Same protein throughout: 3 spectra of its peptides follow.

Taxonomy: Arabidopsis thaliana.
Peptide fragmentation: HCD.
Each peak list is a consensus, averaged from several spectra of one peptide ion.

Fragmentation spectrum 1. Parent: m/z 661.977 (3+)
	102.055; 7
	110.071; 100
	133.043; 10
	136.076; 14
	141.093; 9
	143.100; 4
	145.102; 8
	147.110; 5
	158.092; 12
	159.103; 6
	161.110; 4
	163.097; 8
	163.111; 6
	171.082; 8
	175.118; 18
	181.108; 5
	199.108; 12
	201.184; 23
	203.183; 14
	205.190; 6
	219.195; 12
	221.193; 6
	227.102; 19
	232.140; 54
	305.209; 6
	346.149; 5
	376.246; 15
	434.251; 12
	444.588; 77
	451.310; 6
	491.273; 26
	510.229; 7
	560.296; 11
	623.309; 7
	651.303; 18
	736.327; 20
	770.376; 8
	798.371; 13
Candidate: [+304.2054]-ADC[+57.0215]FIEAHPEYDGR
Match confidence: very strong
Peak annotations:
* 102.06 = immonium E
* 110.07 = immonium H
* 133.04 = immonium C(cam)
* 136.08 = immonium Y
* 158.09 = y1-NH3
* 175.12 = y1
* 199.11 = internal-PE-CO
* 227.10 = internal-PE
* 232.14 = y2
* 305.21 = cleaved tag
* 376.25 = b1
* 491.27 = b2
* 510.23 = y4
* 623.31 = a3
* 651.30 = b3
* 736.33 = y6
* 770.38 = a4
* 798.37 = b4

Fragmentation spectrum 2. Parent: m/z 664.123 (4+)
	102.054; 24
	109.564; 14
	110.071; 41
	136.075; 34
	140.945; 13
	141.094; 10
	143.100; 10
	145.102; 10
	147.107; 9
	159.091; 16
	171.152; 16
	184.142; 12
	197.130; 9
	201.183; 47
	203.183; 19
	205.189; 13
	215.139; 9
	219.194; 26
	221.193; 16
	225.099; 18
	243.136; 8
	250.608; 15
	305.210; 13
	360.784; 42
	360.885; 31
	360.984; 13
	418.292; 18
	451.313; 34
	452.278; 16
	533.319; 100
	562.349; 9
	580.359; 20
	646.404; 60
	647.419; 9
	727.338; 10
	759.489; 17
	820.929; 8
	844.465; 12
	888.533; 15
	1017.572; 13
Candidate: [+304.2054]-LDLLEEIGWSHLVTYEK[+304.2054]
Match confidence: very strong
Peak annotations:
* 102.05 = immonium E
* 110.07 = immonium H
* 136.08 = immonium Y
* 159.09 = immonium W
* 215.14 = internal-LE-CO
* 225.10 = internal-SH
* 243.14 = internal-LE
* 305.21 = cleaved tag
* 418.29 = b1
* 451.31 = y1
* 533.32 = b2
* 562.35 = y2-H2O
* 580.36 = y2
* 646.40 = b3
* 759.49 = b4
* 844.47 = y4
* 888.53 = b5
* 1017.57 = b6

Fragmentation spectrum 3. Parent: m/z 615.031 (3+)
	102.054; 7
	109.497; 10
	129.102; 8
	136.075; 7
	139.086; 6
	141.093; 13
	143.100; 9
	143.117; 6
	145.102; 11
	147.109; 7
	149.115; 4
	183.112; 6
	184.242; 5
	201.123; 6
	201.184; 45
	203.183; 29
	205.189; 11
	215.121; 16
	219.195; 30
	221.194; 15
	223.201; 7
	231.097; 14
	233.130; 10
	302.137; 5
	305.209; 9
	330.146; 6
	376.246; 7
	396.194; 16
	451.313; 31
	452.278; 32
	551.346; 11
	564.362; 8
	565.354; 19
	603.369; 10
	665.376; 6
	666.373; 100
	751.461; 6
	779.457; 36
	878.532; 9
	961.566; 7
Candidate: [+304.2054]-FVDLVTEAVNK[+304.2054]
Match confidence: very strong
Peak annotations:
* 102.05 = immonium E
* 183.11 = internal-VT-H2O
* 201.12 = internal-VT
* 231.10 = internal-TE
* 302.14 = internal-TEA
* 305.21 = cleaved tag
* 451.31 = y1
* 452.28 = b1
* 551.35 = b2
* 565.35 = y2
* 666.37 = b3
* 751.46 = a4
* 779.46 = b4
* 878.53 = b5
* 961.57 = b6-H2O

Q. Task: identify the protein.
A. Tripeptidyl-peptidase 2 (TPP2, F4JVN6).

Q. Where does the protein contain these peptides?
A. ADCFIEAHPEYDGR (124-137), FVDLVTEAVNK (449-459), LDLLEEIGWSHLVTYEK (1350-1366).

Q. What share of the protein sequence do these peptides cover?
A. Of 1380 residues, they cover 42 (3%).